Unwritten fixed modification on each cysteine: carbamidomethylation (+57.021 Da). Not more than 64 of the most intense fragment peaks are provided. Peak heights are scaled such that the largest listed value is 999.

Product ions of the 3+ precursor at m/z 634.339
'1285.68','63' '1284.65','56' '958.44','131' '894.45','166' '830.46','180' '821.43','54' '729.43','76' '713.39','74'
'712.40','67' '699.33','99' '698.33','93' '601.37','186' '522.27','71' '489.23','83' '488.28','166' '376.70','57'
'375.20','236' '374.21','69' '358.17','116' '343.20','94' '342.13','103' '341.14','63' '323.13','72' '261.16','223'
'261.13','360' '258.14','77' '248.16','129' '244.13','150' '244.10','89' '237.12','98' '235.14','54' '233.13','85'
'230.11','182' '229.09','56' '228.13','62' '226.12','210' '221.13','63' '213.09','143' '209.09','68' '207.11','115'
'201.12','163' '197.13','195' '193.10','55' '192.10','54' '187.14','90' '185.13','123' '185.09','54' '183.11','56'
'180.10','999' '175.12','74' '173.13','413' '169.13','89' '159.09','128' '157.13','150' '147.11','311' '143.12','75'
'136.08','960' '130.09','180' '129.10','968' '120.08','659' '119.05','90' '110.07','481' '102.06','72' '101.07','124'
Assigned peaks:
101.07 imm(Q)
102.06 imm(E)
129.10 y1-H2O
130.09 y1-NH3
147.11 y1
197.13 b2-CH4SO
233.13 a2
244.13 y2-NH3
261.13 b2
261.16 y2
342.13 int(PDE)
343.20 int(ITQ)
358.17 y3-NH3
374.21 b3
375.20 y3
488.28 y4
489.23 b4
601.37 y5
712.40 y6-NH3
729.43 y6
830.46 y7
894.45 y15^2+
958.44 b8
Ranked matches:
1) IM[Oxidation]LDKPDEITQLLNNK: 99%
Modified residues: oxidation on M2; Molecular formula: C82H141N21O28S; Share of listed intensity explained: 39%

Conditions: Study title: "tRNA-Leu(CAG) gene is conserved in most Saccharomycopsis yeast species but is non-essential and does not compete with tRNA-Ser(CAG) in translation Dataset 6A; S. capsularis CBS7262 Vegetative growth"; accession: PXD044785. Taxonomy: Saccharomycopsis capsularis. Sample details: strain: CBS7262; material: cells; time: vegetative growth, 3 days; medium: YPD agar. Protease for the digest: trypsin. Spectra from Q Exactive, fragmentation method HCD.